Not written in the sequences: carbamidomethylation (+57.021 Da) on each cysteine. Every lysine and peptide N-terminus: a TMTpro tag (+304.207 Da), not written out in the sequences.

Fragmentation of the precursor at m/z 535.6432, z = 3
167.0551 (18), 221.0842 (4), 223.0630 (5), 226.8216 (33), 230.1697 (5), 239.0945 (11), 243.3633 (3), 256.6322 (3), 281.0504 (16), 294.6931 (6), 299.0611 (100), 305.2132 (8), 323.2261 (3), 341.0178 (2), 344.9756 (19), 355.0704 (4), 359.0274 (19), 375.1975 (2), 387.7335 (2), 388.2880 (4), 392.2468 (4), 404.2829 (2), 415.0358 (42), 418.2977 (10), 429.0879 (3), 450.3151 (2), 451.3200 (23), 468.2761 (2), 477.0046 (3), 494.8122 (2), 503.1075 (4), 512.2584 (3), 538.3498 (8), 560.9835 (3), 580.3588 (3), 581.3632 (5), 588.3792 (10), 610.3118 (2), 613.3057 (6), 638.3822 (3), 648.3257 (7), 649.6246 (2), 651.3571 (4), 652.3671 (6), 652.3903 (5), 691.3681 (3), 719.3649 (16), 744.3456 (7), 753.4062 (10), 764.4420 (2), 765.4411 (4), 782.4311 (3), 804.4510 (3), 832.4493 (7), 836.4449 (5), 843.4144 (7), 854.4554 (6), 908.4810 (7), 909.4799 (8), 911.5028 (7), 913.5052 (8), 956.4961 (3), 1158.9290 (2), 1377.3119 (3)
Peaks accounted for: y1 at 451.32 | y2 at 538.35 | y3 at 652.39 | b1 at 418.30 | b2 at 581.36 | b3 at 638.38 | b4 at 753.41 | b5 at 854.46 | b5-H2O at 836.44 | intact tag at 305.21
Best hit: IYGDTVNSK
Certainty: highly likely, 90%
Close rivals: none close
PTMs: only the fixed ones
Molecular formula: C59[13C]14H119N13[15N]4O22
Precursor error: +0.7 ppm
Intensity explained: 15%
Bond coverage: 8 of 8
Taxon: Bdellovibrio bacteriovorus
Order not fixed by the main ion series: none
Probable co-eluting peptide: SPYIVMTHAER (3+), giving y3 at 375.20 | y4 at 512.26 | y5 at 613.31 | y6 at 744.35 | b4 at 765.44 | y7 at 843.41 | y8 at 956.50

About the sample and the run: The sample material stems from Bdellovibrio bacteriovorus HD100. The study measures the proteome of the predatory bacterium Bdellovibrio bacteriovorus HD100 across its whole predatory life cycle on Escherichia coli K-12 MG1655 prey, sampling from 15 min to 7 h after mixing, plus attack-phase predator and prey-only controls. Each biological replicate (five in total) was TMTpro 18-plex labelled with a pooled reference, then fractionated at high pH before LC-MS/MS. Sample details: strain: HD100 and K-12 MG1655; material: cell pellet; genotype: wild type; medium: Ca/HEPES buffer. The peptides result from digestion with trypsin. The mass spectrometer used for acquisition was Orbitrap Fusion Lumos.